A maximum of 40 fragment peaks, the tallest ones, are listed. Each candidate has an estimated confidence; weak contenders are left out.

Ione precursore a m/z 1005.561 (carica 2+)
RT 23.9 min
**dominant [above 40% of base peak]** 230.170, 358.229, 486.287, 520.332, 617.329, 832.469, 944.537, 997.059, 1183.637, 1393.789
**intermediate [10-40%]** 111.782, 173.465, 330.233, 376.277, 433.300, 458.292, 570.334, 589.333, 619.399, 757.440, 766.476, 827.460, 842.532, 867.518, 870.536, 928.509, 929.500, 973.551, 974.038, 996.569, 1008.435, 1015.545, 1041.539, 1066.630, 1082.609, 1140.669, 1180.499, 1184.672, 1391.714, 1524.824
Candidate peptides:
1. (+229.16)-QQMPITSQTFVSGK(+229.16)	0.99
Chemical formula: C83[13C]8H150N20[15N]2O26S
Matched intensity: 68%
Bonds covered: 12 of 13
Organism: Chlamydomonas reinhardtii
Annotation:
m/z 376.277: y1
m/z 433.300: y2
m/z 520.332: y3
m/z 619.399: y4
m/z 766.476: y5
m/z 867.518: y6
m/z 1082.609: y8
m/z 1183.637: y9
m/z 1393.789: y11
m/z 1524.824: y12
m/z 358.229: b1
m/z 486.287: b2
m/z 617.329: b3
m/z 827.460: b5
m/z 928.509: b6
m/z 1015.545: b7
m/z 1391.714: b10
m/z 330.233: a1
m/z 458.292: a2
m/z 589.333: a3
m/z 996.569: precursor-H2O++
m/z 997.059: precursor-NH3++
m/z 230.170: whole tag

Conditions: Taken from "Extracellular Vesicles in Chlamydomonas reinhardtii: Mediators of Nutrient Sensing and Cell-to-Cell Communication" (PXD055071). Source species: Chlamydomonas reinhardtii. Experimental condition: material: extracellular vesicles from culture medium. The peptides result from digestion with trypsin. Spectra were acquired by HCD fragmentation; the instrument was Orbitrap Fusion.